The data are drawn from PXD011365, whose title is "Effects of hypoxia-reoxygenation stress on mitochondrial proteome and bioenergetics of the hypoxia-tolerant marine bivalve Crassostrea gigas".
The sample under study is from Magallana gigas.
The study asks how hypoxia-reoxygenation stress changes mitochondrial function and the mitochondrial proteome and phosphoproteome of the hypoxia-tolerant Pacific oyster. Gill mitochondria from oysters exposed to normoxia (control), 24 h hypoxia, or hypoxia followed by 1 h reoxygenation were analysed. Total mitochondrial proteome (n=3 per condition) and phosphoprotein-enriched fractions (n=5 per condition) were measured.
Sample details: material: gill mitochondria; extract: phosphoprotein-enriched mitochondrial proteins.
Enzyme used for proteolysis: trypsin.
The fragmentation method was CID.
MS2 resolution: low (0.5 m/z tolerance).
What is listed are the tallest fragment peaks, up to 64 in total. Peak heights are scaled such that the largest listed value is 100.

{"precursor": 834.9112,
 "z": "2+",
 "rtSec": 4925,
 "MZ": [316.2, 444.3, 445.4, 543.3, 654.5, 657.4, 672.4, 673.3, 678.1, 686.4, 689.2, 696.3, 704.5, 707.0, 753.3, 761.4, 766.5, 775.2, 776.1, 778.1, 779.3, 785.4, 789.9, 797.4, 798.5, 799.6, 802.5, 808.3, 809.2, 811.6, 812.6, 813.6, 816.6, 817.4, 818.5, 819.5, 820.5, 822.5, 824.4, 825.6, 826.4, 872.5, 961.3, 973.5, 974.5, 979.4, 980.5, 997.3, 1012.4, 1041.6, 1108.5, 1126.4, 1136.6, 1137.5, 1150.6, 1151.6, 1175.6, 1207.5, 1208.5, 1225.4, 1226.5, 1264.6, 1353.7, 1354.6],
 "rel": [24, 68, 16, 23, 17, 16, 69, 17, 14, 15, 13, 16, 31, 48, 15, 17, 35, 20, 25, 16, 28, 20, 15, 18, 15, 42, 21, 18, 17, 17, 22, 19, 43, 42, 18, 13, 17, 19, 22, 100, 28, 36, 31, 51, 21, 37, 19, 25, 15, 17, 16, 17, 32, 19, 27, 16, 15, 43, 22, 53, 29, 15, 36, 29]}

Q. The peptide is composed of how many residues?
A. It contains 15 residues.

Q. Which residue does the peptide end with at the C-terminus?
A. That is threonine (T).

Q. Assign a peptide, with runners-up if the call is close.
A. {"MDGTQYTSIEVKPVT": "confident, 99%"}

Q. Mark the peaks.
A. 316.2 (y3) | 444.3 (y4) | 543.3 (y5) | 672.4 (y6) | 785.4 (y7) | 872.5 (y8) | 973.5 (y9) | 1136.6 (y10) | 1264.6 (y11) | 696.3 (b6) | 797.4 (b7) | 997.3 (b9) | 1126.4 (b10) | 1225.4 (b11) | 1353.7 (b12) | 654.5 (y6-H2O) | 779.3 (b7-H2O) | 979.4 (b9-H2O) | 1108.5 (b10-H2O) | 1207.5 (b11-H2O) | 825.6 (parent-H2O^2) | 445.4 (y4+i) | 673.3 (y6+i) | 974.5 (y9+i) | 980.5 (b9-H2O+i) | 1137.5 (y10+i) | 1226.5 (b11+i) | 1354.6 (b12+i)

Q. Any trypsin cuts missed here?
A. None.

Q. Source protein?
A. 15-hydroxyprostaglandin dehydrogenase [NAD(+)] (CGI_10008555, K1QD88), residues 245 to 259 (not unique: other genes encoding it, 5).